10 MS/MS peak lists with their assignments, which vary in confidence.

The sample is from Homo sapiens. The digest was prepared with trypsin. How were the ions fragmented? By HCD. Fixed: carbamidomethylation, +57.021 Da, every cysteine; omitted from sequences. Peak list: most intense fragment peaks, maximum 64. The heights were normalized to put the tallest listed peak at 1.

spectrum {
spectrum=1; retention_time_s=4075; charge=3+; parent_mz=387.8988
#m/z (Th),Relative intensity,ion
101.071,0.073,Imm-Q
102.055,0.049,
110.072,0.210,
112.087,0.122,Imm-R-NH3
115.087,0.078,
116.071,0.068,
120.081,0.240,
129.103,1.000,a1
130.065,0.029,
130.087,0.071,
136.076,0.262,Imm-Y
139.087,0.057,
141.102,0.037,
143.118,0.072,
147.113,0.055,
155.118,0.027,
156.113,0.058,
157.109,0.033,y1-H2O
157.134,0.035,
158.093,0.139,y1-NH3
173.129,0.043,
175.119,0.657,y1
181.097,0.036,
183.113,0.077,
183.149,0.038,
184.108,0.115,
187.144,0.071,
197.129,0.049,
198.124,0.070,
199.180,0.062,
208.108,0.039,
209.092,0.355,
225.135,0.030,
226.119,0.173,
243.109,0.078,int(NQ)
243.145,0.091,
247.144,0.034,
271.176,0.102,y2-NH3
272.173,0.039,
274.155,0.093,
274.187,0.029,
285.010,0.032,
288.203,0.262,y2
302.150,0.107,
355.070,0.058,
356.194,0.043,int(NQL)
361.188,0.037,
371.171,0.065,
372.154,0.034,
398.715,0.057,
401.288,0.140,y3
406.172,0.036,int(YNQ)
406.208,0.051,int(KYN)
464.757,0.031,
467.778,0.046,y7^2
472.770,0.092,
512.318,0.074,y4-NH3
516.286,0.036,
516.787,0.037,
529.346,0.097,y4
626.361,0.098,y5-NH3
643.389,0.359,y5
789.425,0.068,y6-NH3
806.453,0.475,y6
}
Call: [Carbamyl]-LAKYNQLLR
ID confidence: 0.99
Molecular formula: C52H88N16O14 | Bond coverage: 7 of 8 | Source protein: Alpha-enolase (ENO1, P06733) | Taxon: Homo sapiens | Precursor neutral mass: 1160.675 Da | Order not fixed by the main ion series: L1-A2

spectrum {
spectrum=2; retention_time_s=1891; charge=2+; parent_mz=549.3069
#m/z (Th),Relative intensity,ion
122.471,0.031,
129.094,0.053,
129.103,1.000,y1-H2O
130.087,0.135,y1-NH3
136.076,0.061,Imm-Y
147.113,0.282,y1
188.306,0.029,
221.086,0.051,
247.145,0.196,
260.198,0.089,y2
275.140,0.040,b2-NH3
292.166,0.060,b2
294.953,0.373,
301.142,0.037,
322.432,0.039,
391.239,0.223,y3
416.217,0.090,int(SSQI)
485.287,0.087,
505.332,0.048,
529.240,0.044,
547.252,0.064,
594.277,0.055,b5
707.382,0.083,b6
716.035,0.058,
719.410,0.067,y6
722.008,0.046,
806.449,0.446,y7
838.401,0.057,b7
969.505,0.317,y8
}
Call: KYSSQIMLK
ID confidence: 0.99
Molecular formula: C49H84N12O14S | Bond coverage: 7 of 8 | Source protein: Zinc finger protein 800 (ZNF800, Q2TB10) | Taxon: Homo sapiens | Precursor neutral mass: 1096.599 Da | Order not fixed by the main ion series: S4-Q5

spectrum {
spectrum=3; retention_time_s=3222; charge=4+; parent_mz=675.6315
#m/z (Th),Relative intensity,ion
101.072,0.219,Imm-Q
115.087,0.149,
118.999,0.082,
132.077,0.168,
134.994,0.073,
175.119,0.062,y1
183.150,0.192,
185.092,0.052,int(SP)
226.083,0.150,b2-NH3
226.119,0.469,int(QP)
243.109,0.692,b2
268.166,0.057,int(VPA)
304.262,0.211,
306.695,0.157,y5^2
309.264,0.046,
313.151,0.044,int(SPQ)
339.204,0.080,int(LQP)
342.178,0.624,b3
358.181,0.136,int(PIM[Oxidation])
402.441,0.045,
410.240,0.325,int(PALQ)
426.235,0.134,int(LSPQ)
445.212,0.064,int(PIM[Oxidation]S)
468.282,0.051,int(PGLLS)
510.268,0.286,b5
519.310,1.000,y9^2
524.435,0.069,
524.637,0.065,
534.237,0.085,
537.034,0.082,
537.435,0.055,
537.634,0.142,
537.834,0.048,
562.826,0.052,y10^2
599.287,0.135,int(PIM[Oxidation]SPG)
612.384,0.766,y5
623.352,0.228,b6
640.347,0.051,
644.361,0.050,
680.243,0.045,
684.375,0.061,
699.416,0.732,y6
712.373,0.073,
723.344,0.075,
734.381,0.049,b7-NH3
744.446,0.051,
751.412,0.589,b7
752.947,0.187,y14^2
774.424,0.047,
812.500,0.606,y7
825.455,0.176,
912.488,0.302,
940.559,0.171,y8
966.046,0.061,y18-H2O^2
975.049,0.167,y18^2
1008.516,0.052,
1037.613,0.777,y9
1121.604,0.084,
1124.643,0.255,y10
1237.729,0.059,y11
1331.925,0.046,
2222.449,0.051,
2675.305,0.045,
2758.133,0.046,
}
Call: NQVPALQPIM[Oxidation]SPGLLSPQLSPQLVR
ID confidence: 0.99
Molecular formula: C120H203N33O35S | Bond coverage: 14 of 24 | Source protein: DNA-binding protein SATB2 (SATB2, Q9UPW6) | Taxon: Homo sapiens | Precursor neutral mass: 2698.497 Da | Order not fixed by the main ion series: N1-Q2, P4-A5, P8-S11, P12-L14, P21-V24

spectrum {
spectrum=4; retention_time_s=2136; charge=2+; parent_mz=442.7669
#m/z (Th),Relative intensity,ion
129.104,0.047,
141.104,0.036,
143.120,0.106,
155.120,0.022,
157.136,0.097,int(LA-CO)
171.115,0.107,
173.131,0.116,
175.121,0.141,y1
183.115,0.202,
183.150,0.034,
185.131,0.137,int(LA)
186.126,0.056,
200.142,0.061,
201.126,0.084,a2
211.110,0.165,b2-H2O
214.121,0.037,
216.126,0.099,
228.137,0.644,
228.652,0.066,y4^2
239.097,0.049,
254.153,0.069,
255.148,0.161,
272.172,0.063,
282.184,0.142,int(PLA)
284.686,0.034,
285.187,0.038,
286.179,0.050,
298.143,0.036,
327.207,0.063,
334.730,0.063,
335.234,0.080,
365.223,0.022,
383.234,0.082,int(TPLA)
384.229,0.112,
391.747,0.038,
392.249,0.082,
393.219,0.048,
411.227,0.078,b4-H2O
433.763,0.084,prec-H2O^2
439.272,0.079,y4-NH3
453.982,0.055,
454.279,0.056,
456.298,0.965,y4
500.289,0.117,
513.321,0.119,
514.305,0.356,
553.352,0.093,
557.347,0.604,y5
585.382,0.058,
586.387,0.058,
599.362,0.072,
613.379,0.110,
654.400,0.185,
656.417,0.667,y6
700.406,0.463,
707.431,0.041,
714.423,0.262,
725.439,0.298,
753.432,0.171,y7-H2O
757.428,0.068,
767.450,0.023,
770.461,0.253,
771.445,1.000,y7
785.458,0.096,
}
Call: LN[Deamidated]VTPLAR
ID confidence: 0.65
Competing matches: LNVTPLAR selected as M+1 - 0.35
The extra dalton could be deamidation or an isotope peak.
Source protein: Acetyl-CoA acetyltransferase, mitochondrial (ACAT1, P24752) | Taxon: Homo sapiens | Precursor neutral mass: 883.519 Da

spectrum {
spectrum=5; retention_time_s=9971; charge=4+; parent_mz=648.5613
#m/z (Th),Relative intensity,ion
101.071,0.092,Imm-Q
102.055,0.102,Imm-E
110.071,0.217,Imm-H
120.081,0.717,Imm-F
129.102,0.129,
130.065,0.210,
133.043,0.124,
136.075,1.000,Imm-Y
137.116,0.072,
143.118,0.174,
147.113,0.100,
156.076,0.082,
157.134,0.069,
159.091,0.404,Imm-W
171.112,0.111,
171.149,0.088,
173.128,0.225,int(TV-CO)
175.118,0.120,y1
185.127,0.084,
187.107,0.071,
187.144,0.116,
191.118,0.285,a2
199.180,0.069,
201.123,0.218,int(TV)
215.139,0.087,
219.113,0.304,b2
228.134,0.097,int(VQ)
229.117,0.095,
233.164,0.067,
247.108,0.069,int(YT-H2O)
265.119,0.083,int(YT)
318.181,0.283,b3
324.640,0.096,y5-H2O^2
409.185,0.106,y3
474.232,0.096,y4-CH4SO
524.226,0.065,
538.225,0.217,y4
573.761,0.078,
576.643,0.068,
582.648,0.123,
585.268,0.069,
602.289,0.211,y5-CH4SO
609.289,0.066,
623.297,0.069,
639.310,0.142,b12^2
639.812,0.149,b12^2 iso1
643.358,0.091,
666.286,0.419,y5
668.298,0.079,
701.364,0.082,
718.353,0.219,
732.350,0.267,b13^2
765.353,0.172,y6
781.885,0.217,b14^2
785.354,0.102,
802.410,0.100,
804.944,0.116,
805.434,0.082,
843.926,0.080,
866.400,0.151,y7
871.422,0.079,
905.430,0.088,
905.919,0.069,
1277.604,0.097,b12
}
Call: AFVVPHSHMDVGWVYTVQESM[Oxidation]R
ID confidence: 0.99
Molecular formula: C116H171N31O33S2 | Bond coverage: 11 of 21 | Source protein: Epididymis-specific alpha-mannosidase (MAN2B2, Q9Y2E5) | Taxon: Homo sapiens | Precursor neutral mass: 2590.216 Da | Order not fixed by the main ion series: A1-F2, V4-G12, S20-M21

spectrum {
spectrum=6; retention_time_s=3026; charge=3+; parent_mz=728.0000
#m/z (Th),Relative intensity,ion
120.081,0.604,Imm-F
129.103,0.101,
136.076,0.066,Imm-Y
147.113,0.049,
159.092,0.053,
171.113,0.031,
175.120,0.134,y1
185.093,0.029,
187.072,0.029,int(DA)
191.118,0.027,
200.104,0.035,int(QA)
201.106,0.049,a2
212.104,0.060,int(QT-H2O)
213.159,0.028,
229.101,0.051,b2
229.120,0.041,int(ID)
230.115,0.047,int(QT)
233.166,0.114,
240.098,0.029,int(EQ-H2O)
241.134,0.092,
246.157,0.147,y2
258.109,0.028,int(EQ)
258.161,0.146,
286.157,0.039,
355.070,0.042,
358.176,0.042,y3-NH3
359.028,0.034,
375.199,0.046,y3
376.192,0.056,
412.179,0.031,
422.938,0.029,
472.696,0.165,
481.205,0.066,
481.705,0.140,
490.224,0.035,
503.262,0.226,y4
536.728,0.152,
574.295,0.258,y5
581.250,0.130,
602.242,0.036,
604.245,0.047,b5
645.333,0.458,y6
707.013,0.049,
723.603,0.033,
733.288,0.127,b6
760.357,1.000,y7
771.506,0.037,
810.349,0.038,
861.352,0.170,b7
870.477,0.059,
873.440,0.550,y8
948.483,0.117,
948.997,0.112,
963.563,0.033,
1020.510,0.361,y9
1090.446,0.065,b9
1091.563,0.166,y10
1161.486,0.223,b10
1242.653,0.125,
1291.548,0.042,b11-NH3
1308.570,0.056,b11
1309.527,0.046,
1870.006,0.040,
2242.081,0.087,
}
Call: MPPYDEQTQAFIDAAQEAR selected as M+1
ID confidence: 0.90
Molecular formula: C94H141N25O33S | Bond coverage: 14 of 18 | Source protein: Glucosidase 2 subunit beta (PRKCSH, P14314) | Taxon: Homo sapiens | Precursor neutral mass: 2180.978 Da (M+1 peak) | Order not fixed by the main ion series: M1-P2, P3-D5, T8-Q9

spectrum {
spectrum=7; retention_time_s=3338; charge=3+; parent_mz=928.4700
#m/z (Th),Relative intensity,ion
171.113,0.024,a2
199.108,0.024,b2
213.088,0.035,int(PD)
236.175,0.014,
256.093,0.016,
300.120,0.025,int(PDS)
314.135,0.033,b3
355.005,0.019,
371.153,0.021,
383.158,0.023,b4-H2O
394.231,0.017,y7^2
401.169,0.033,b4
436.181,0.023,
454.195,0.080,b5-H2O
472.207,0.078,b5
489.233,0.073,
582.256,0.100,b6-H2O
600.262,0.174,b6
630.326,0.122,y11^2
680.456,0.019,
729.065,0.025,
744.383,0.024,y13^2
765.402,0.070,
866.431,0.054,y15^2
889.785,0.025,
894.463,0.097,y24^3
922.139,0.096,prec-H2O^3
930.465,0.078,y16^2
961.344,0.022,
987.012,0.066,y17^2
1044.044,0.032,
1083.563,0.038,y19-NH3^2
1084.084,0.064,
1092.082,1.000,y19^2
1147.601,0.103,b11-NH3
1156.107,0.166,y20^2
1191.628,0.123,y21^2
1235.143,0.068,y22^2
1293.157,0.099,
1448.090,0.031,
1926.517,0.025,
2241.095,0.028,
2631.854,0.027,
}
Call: TPDSAQPLLQLMLDVEEDRLASQGR selected as M+1
ID confidence: 0.90
Molecular formula: C117H196N34O42S | Bond coverage: 12 of 24 | Source protein: Receptor-type tyrosine-protein phosphatase R (PTPRR, Q15256) | Taxon: Homo sapiens | Precursor neutral mass: 2782.388 Da (M+1 peak) | Order not fixed by the main ion series: P7-L8, L11-M12, L13-D14, V15-D18, R19-R25

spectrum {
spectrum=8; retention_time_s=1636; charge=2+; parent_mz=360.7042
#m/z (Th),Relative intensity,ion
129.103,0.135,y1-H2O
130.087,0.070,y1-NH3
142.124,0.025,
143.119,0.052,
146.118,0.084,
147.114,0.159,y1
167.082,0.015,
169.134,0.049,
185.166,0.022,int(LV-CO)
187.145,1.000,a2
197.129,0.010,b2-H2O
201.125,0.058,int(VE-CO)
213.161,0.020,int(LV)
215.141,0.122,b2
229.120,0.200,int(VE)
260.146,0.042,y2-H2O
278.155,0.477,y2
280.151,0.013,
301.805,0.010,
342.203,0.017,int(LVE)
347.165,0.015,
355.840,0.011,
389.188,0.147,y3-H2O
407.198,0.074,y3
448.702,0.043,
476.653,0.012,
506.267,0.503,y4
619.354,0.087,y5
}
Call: TLVEMK
ID confidence: 0.99
Molecular formula: C31H57N7O10S | Bond coverage: 5 of 5 | Source protein: KxDL motif-containing protein 1 (KXD1, Q9BQD3) | Taxon: Homo sapiens | Precursor neutral mass: 719.394 Da | Order not fixed by the main ion series: none

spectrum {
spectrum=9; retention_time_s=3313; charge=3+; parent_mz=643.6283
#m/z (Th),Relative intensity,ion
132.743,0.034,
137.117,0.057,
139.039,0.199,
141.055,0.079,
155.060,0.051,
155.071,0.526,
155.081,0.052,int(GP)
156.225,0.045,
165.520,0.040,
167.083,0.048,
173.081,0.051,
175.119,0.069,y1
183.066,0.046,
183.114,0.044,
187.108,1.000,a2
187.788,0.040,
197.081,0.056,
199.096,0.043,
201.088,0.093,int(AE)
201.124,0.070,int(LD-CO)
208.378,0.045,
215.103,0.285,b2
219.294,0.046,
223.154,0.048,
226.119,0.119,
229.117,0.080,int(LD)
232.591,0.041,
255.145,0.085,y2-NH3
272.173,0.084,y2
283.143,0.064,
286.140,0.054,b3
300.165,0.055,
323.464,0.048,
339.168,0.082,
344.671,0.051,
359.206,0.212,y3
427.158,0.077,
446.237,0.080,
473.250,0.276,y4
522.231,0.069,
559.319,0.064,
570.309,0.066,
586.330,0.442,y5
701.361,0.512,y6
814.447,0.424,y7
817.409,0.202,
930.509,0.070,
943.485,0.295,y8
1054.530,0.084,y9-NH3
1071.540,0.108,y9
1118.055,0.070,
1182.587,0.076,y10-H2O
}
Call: DVAECGPQ[Deamidated]QELDLNSPR
ID confidence: 0.80
Competing matches: DVAECGPQQ[Deamidated]ELDLNSPR - 0.15; DVAECGPQQELDLNSPR selected as M+1 - 0.05
Source protein: Mini-chromosome maintenance complex-binding protein (MCMBP, Q9BTE3) | Taxon: Homo sapiens | Precursor neutral mass: 1927.863 Da

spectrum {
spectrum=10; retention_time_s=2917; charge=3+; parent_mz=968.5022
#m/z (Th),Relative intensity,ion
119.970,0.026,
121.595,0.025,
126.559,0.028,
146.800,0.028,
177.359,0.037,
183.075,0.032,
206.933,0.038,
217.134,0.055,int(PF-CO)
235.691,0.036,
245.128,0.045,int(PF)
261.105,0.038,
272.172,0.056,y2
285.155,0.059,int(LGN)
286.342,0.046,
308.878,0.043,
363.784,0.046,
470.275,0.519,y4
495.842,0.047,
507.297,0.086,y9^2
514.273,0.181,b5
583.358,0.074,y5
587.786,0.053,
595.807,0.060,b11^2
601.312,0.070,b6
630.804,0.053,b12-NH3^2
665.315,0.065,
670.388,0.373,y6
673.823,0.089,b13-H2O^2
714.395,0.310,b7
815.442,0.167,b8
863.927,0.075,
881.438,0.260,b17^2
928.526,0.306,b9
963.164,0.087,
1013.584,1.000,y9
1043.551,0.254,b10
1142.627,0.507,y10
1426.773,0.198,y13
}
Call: RGSNVSLTLDM[Oxidation]SSLGNIEPFVSIPTPR
ID confidence: 0.99
Molecular formula: C125H207N35O42S | Bond coverage: 14 of 26 | Source protein: Receptor-type tyrosine-protein phosphatase R (PTPRR, Q15256) | Taxon: Homo sapiens | Precursor neutral mass: 2902.485 Da | Order not fixed by the main ion series: R1-V5, S12-L14, G15-I17, P19-V21, P24-T25, P26-R27